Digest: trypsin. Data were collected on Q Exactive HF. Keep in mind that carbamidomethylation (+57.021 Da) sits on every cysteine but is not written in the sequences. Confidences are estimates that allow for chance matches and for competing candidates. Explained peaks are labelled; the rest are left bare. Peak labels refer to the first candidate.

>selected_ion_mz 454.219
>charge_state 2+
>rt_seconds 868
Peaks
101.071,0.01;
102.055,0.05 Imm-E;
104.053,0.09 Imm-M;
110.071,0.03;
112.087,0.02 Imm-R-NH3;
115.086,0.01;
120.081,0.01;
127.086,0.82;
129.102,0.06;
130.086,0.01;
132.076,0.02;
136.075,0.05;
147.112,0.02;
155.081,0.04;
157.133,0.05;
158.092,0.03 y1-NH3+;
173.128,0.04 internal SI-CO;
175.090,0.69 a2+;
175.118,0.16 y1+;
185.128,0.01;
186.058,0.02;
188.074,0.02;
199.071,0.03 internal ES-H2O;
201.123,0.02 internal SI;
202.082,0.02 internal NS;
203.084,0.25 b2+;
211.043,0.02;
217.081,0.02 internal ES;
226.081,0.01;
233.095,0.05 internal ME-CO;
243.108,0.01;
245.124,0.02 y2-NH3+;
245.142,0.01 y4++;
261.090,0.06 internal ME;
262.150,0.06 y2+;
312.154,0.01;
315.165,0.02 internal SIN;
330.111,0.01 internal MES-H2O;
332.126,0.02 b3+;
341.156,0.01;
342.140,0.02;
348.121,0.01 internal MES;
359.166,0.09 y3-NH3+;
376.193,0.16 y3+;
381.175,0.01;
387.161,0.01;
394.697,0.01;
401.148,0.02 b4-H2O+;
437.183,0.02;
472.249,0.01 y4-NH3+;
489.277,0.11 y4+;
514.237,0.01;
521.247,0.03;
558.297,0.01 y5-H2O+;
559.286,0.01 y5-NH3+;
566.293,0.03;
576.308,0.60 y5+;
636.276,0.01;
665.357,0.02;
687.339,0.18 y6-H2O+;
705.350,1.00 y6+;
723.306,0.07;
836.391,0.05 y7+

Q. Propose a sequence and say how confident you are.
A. AMESINSR (99%)

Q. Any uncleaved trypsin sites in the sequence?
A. No missed sites.

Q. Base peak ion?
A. It is y6+ at m/z 705.350: the last 6 residues (ESINSR), charge 1+.